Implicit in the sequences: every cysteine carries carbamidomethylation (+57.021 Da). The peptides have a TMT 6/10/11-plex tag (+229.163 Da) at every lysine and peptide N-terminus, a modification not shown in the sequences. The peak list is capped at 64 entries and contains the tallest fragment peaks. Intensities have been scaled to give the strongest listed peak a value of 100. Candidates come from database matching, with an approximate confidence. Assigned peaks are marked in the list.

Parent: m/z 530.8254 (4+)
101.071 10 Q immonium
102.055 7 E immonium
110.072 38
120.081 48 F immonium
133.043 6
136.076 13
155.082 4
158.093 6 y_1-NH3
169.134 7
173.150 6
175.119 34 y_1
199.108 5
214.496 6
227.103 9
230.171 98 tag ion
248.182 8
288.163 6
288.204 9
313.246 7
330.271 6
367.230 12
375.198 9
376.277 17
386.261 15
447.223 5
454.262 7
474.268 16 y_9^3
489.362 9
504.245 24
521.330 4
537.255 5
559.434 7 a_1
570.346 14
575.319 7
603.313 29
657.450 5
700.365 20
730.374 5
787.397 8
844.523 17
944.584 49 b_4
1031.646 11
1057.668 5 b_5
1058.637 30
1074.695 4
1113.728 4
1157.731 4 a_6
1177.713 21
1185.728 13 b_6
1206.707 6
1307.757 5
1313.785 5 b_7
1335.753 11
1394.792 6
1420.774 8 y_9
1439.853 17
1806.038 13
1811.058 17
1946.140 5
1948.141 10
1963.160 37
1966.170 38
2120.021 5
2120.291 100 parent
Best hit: KLEDLQQFQKR [99%]
Modifications: only the fixed ones
Monoisotopic mass: 2119.2722 Da
Precursor mass error: +0.1 ppm
Explained intensity: 41%
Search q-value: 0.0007
Organism: Homo sapiens
Order not shown by the fragments: K1-L2, E3-D4, F8-K10

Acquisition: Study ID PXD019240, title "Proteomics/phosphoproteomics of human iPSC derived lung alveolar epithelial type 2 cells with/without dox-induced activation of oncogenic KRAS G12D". Organism(s): Homo sapiens. Experimental condition: strain: iPSC line with NKX2-1 GFP and SFTPC tdTomato reporters; material: iPSC-derived alveolar epithelial type 2 cells; genotype: doxycycline-inducible KRAS G12D in AAVS1; extract: whole proteome; tmt mix: doxycycline vs vehicle. Peptides were generated by digestion with trypsin. MS instrument: Q Exactive HF-X. Fragment peaks have been charge-reduced to 1+ wherever their charge could be determined.